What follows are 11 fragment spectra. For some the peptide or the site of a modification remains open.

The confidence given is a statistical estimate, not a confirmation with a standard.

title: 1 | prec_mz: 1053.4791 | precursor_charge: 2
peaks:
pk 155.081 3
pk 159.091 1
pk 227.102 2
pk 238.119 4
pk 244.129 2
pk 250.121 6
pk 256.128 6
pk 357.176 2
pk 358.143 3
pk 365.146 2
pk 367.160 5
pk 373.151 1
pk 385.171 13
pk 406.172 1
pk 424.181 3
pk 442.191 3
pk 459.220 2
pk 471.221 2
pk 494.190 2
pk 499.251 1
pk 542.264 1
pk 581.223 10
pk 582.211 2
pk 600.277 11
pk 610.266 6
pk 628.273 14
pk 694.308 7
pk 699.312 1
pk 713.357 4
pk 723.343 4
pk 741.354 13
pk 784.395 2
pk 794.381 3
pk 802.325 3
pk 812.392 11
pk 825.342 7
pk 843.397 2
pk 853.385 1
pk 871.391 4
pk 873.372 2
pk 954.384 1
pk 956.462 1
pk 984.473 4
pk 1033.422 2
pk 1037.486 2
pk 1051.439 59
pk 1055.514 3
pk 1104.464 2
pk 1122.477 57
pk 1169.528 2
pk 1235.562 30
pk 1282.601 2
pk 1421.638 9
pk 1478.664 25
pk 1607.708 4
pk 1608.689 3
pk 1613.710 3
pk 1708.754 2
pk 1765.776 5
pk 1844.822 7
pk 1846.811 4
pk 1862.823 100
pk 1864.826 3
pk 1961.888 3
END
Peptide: SGVPGTEGWIAPEMLSEDCK
How sure: 99%
Taxon: Homo sapiens; Precursor neutral mass: 2104.944 Da
Fragment assignments:
155.081,PG internal
159.091,imm(W)
227.102,PE internal
238.119,PGT-H2O internal
244.129,b3
250.121,y2
256.128,PGT internal
358.143,PEM internal
365.146,y3
373.151,EGW internal
385.171,PGTE internal
442.191,PGTEG internal
494.190,y4
499.251,b6
581.223,y5
628.273,PGTEGW internal
694.308,y6
825.342,y7
843.397,a9
853.385,b9-H2O
871.391,b9
954.384,y8
984.473,b10
1033.422,y9-H2O
1051.439,y9
1055.514,b11
1104.464,y10-H2O
1122.477,y10
1235.562,y11
1421.638,y12
1478.664,y13
1607.708,y14
1708.754,y15
1765.776,y16
1844.822,y17-H2O
1862.823,y17
1961.888,y18

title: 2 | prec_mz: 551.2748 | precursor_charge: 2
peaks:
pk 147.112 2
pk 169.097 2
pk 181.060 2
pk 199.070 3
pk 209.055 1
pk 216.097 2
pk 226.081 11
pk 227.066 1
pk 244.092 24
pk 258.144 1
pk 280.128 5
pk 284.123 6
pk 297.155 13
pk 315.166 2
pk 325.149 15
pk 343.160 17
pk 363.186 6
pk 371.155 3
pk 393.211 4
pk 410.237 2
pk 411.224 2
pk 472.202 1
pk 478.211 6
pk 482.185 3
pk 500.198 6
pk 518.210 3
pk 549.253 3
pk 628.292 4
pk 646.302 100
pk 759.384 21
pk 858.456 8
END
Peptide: ENVIPADSEK
How sure: 99%
Taxon: Homo sapiens; Precursor neutral mass: 1100.535 Da
Fragment assignments:
147.112,y1
169.097,PA internal
216.097,a2
226.081,b2-H2O
227.066,b2-NH3
244.092,b2
258.144,y2-H2O
284.123,PAD internal
315.166,a3
325.149,b3-H2O
343.160,b3
363.186,y3
371.155,PADS internal
478.211,y4
500.198,PADSE internal
549.253,y5
628.292,y6-H2O
646.302,y6
759.384,y7
858.456,y8

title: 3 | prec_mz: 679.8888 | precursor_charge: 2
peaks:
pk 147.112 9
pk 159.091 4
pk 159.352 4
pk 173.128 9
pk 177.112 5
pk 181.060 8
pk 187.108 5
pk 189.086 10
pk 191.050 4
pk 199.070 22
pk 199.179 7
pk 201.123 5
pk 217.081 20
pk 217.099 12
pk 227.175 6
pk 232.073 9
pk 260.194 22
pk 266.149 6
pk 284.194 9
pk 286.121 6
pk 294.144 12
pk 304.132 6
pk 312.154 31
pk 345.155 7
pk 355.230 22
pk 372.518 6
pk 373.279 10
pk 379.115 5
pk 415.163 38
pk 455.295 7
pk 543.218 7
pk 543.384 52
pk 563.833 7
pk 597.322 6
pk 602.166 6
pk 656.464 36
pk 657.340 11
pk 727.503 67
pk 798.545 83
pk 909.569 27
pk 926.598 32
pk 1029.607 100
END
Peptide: ESLCQAALGLILK
How sure: 99%
Taxon: Homo sapiens; Precursor neutral mass: 1357.763 Da
Fragment assignments:
147.112,y1
173.128,SL-CO internal
189.086,a2
199.070,b2-H2O
199.179,LI-CO internal
201.123,SL internal
217.081,b2
217.099,LC internal
227.175,LI internal
232.073,CQ internal
260.194,y2
284.194,LGL internal
286.121,SLC-H2O internal
304.132,SLC internal
312.154,b3-H2O
345.155,LCQ internal
355.230,ALGL internal
373.279,y3
415.163,b4-H2O
543.218,b5-H2O
543.384,y5
656.464,y6
727.503,y7
798.545,y8
909.569,y9-NH3
926.598,y9
1029.607,y10

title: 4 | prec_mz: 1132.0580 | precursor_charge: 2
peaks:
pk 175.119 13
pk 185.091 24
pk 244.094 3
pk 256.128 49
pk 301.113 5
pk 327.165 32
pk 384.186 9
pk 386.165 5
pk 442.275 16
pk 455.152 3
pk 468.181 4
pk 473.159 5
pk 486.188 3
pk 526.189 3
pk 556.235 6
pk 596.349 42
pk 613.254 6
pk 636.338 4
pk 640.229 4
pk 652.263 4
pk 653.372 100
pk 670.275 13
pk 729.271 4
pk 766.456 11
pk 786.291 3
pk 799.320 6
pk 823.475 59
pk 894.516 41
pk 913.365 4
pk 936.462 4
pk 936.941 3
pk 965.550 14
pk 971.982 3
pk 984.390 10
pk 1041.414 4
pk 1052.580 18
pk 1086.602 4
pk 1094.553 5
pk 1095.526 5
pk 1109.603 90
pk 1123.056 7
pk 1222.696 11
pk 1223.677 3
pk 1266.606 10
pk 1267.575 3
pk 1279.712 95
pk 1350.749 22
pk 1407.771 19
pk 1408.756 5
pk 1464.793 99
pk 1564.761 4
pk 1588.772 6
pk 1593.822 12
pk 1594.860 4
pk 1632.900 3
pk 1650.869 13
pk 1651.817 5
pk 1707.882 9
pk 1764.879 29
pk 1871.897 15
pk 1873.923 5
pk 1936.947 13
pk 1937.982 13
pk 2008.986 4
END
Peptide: [Acetyl]-AAAAGDGGGEGGAGLGSAAGLGPGPGLR
How sure: 99%
Taxon: Homo sapiens; Precursor neutral mass: 2262.101 Da
Fragment assignments:
175.119,y1
185.091,b2
244.094,AGD internal
256.128,b3
301.113,AGDG internal
327.165,b4
384.186,b5
442.275,y4
556.235,b7
596.349,y6
613.254,b8
636.338,y7-NH3
652.263,b9-H2O
653.372,y7
670.275,b9
766.456,y8
799.320,b10
823.475,y9
894.516,y10
913.365,b12
965.550,y11
984.390,b13
1041.414,b14
1052.580,y12
1109.603,y13
1123.056,precursor-H2O^2
1222.696,y14
1279.712,y15
1350.749,y16
1407.771,y17
1464.793,y18
1593.822,y19
1650.869,y20
1707.882,y21
1764.879,y22
1936.947,y24

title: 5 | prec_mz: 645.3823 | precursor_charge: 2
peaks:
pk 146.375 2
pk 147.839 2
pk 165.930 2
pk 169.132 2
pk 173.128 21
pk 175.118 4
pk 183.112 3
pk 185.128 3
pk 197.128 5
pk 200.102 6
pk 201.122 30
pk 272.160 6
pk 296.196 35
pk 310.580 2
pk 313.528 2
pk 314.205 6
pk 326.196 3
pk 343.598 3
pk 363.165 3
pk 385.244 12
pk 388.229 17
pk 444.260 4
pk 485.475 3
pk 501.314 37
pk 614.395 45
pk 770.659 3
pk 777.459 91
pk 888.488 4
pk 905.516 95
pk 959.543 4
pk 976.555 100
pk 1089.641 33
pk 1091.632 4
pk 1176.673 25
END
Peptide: ISLATPRQLYK
How sure: 90%
Taxon: Homo sapiens; Precursor neutral mass: 1288.750 Da
Fragment assignments:
173.128,a2
183.112,b2-H2O
185.128,LA internal
201.122,b2
272.160,SLA internal
296.196,b3-H2O
314.205,b3
385.244,b4
444.260,y7-H2O^2
888.488,y7-NH3
905.516,y7
976.555,y8
1089.641,y9
1176.673,y10

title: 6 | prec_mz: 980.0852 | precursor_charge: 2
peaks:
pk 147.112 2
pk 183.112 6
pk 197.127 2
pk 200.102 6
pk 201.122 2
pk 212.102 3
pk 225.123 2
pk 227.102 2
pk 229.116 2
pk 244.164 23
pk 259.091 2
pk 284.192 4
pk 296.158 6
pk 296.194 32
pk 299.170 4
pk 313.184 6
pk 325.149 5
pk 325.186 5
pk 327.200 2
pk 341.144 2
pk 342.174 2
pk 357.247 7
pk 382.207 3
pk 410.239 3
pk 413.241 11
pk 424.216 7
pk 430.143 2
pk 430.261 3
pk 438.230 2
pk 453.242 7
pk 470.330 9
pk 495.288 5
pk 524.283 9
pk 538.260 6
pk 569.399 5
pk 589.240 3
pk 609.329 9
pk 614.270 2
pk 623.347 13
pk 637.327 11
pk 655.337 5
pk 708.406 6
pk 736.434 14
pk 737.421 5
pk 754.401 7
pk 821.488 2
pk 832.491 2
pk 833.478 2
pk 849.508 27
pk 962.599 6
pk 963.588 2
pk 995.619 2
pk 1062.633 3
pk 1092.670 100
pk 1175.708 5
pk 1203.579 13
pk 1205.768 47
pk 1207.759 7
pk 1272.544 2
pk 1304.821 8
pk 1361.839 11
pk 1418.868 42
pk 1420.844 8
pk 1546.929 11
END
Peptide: LGLEQRRIFLPPPPGIR
How sure: 90%
Taxon: Homo sapiens; Precursor neutral mass: 1958.156 Da
Fragment assignments:
284.192,b3
413.241,b4
1418.868,y12
1420.844,b12
1546.929,y13

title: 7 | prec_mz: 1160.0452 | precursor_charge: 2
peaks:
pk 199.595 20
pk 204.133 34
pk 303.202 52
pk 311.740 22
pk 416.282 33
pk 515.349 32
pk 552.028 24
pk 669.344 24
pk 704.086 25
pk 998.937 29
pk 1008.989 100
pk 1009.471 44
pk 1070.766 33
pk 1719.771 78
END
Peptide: AGSSPSLEQDDGDEETSVVIVGK
How sure: 90%
Taxon: Homo sapiens; Precursor neutral mass: 2318.076 Da
Fragment assignments:
204.133,y2
303.202,y3
416.282,y4
515.349,y5
1008.989,y19^2
1719.771,y16

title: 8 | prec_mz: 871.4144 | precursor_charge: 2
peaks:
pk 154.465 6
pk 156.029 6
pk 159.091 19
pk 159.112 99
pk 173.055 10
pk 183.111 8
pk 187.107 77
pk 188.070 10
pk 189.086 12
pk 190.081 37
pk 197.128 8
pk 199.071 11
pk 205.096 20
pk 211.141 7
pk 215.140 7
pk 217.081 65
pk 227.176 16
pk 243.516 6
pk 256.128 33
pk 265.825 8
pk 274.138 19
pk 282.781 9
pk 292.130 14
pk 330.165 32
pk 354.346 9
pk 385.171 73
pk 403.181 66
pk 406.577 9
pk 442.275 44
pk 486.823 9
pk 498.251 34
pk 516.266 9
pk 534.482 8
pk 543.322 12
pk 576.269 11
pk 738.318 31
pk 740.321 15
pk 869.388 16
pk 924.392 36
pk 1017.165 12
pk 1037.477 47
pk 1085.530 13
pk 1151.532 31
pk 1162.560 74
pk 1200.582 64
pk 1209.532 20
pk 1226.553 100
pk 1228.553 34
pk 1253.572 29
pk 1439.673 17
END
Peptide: TIDVSFQCPDGLGFSR
How sure: 60%
Alternatives: another sequence or form (40%)
Precursor neutral mass: 1740.814 Da
Fragment assignments:
197.128,b2-H2O
215.140,b2
330.165,b3
498.251,b5-H2O
516.266,b5
1209.532,y11-NH3
1226.553,y11

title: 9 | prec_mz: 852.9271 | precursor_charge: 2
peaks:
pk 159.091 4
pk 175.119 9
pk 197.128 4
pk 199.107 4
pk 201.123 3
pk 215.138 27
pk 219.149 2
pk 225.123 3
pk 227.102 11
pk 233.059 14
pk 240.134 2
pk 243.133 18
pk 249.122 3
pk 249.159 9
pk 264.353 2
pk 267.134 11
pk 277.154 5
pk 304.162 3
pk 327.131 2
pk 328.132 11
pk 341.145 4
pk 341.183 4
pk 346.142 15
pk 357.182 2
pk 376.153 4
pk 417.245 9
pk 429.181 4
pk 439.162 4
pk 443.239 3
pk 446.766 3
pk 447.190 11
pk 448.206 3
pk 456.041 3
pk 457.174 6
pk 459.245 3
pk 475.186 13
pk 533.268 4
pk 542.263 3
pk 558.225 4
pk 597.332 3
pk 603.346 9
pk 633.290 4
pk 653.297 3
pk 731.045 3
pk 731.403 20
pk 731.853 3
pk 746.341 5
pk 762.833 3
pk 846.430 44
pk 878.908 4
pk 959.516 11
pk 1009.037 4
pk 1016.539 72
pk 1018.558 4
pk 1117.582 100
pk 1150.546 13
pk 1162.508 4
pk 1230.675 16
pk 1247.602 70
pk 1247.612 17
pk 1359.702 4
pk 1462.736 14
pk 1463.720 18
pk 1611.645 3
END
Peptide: EICELTGIDQSVLER
How sure: 99%
Taxon: Homo sapiens; Precursor neutral mass: 1703.840 Da
Fragment assignments:
175.119,y1
215.138,a2
225.123,b2-H2O
233.059,CE internal
243.133,b2
304.162,y2
328.132,b3-H2O
346.142,b3
417.245,y3
447.190,a4
457.174,b4-H2O
475.186,b4
603.346,y5
731.403,y6
746.341,b7
846.430,y7
959.516,y8
1016.539,y9
1117.582,y10
1230.675,y11
1359.702,y12
1462.736,y13

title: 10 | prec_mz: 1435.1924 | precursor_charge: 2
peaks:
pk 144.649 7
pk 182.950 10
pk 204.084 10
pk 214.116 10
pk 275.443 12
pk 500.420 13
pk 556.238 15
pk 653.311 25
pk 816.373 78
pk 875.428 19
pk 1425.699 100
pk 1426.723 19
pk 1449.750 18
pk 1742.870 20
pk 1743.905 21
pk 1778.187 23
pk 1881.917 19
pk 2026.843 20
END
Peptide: MDLTVNGEQLDLDPGQTLIYYVDEK
How sure: 60%
Alternatives: another sequence or form (40%)
Precursor neutral mass: 2868.370 Da
Fragment assignments:
653.311,y5
816.373,y6
1425.699,y12
1881.917,y16

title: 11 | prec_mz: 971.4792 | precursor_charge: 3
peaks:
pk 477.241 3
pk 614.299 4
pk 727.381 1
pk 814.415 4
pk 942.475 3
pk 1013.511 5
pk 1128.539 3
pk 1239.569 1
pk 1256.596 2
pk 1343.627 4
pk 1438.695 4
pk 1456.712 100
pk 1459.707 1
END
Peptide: SAAPGGGSVAAAAAAM[Oxidation]GAALGSM[Oxidation]VGLMTYGRR
How sure: 20%
Alternatives: SAAPGGGSVAAAAAAM[Oxidation]GAALGSMVGLM[Oxidation]TYGRR (20%); SAAPGGGSVAAAAAAMGAALGSM[Oxidation]VGLM[Oxidation]TYGRR (15%); another sequence or form (45%)
Precursor neutral mass: 2911.416 Da
Fragment assignments (top candidate):
1239.569,b16-H2O
1256.596,y27-NH3^2
1438.695,b19-H2O
1456.712,b19

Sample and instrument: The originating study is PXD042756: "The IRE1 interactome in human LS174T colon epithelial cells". Derived from Homo sapiens. The proteins were cleaved with trypsin. Analysis was carried out on Q Exactive. Fragment peaks have been charge-reduced to 1+ wherever their charge could be determined.